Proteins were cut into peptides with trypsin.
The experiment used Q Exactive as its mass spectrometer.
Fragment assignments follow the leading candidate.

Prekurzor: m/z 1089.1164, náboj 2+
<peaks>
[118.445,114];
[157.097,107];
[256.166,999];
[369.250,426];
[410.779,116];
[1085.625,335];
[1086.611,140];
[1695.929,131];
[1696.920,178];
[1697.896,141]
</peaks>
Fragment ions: 1085.625 y11, 157.097 b1, 256.166 b2, 369.250 b3
Proposed peptide: (carb)-IVLLPEPWTPESGLVTAALK
Confidence: 0.40
Not ruled out: none